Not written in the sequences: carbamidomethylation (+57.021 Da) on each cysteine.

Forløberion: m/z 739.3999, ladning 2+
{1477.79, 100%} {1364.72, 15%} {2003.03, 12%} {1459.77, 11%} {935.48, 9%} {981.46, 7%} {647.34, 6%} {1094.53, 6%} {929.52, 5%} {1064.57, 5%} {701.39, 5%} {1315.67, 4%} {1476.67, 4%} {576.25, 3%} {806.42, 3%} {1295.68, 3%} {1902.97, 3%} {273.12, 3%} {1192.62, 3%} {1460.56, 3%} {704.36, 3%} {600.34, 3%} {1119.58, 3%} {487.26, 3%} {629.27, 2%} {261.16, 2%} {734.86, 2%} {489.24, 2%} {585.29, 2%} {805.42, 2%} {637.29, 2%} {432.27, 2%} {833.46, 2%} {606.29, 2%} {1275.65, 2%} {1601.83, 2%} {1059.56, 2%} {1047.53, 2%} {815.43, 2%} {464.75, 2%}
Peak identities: 261.16 -> y2, 647.34 -> y11(2+), 805.42 -> b7, 935.48 -> y8, 1047.53 -> b9, 1192.62 -> y10, 1275.65 -> y11-H2O, 1364.72 -> y12, 1477.79 -> precursor
Match: IATEKDFLEAVNK (prob. 99%)
Mods: none | Molecular formula: C66H108N16O22 | Matched intensity: 55% | Cleavages seen: 7 of 12 | Protein: 26S proteasome regulatory subunit 7 (Psmc2, P46471) | Protein's organism: Mus musculus | Neutral mass: 1476.785 Da | Order not shown by the fragments: E4-K5, D6-F7, L8-E9, A10-V11, N12-K13

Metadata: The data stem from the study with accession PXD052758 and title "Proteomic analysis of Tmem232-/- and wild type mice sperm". The biological source of the sample is Mus musculus. Conditions of this sample: material: sperm from caudal epididymis; time: 8 weeks old; multiplexed genotypes: Tmem232 knockout and wild type. The proteins were cleaved with trypsin. MS instrument: timsTOF Pro. Peaks come from MaxQuant's processed lists, in which most multiply charged fragments are given as 1+.